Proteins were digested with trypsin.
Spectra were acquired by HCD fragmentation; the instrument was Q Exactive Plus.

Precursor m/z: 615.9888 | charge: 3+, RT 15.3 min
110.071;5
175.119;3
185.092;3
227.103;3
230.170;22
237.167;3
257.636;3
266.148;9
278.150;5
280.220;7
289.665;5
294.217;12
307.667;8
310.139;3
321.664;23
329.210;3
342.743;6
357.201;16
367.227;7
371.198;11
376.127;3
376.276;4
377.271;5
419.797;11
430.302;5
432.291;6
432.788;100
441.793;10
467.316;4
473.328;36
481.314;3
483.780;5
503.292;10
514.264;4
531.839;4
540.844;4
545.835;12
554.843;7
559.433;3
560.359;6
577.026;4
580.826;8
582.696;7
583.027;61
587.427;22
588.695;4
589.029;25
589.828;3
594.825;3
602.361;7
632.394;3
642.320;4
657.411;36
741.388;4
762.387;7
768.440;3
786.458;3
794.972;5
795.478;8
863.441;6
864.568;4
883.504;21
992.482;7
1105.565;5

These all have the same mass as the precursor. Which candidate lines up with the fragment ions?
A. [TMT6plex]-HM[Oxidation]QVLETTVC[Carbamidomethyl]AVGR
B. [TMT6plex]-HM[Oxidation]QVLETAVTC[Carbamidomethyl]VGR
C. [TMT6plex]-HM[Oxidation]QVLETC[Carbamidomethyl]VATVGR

Answer: C ([TMT6plex]-HM[Oxidation]QVLETC[Carbamidomethyl]VATVGR).

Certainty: high
Fragment ions: imm H (110.071); y1+ (175.119); tag ion (230.170); b2++ (257.636); b3++ (321.664); b1+ (367.227); b4++ (371.198); y5+ (503.292); b2+ (514.264); y6+ (602.361); b3+ (642.320); b4+ (741.388); y7+ (762.387); y8+ (863.441); y9+ (992.482); y10+ (1105.565)